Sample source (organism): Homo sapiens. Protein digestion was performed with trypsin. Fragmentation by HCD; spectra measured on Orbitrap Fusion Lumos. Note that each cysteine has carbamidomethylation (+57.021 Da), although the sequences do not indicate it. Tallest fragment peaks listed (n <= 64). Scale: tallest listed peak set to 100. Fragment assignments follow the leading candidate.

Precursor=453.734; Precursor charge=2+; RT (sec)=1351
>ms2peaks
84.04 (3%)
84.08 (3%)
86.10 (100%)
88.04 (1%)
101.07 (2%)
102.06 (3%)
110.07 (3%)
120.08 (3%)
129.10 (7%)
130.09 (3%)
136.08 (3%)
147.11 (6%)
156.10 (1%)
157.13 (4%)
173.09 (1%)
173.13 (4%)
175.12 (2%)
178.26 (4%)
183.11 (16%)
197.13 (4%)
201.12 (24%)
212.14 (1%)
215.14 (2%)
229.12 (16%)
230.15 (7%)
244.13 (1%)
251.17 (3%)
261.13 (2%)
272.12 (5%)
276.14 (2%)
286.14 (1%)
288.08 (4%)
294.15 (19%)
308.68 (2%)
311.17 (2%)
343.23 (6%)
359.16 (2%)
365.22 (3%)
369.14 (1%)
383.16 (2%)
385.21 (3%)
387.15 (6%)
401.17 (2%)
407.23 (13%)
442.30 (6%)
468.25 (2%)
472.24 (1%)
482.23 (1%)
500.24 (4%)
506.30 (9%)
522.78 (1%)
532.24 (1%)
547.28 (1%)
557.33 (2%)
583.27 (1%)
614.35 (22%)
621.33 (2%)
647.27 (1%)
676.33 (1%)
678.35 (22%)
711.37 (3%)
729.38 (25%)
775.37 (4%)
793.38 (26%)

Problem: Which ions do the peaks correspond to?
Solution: 147.11 (y1 +K); 294.15 (y2 +M[Oxidation]); 407.23 (y3 +L); 506.30 (y4 +V); 621.33 (y5 +D); 311.17 (y5++); 678.35 (y6 +G); 793.38 (y7 +D); 229.12 (b2 +LD); 286.14 (b3 +G); 401.17 (b4 +D); 500.24 (b5 +V); 129.10 (y1-H2O); 130.09 (y1-NH3); 230.15 (y2-CH4SO); 276.14 (y2-H2O); 343.23 (y3-CH4SO); 442.30 (y4-CH4SO); 557.33 (y5-CH4SO); 614.35 (y6-CH4SO); 729.38 (y7-CH4SO); 775.37 (y7-H2O); 383.16 (b4-H2O); 482.23 (b5-H2O); 201.12 (a2); 472.24 (a5); 261.13 (internal LM[Oxidation]); 272.12 (internal GDV); 288.08 (internal DGD); 385.21 (internal GDVL); 387.15 (internal DGDV); 84.08 (immonium K-NH3); 86.10 (immonium L/I); 88.04 (immonium D)

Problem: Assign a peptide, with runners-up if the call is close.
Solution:
* LDGDVLM[Oxidation]K, probability 99%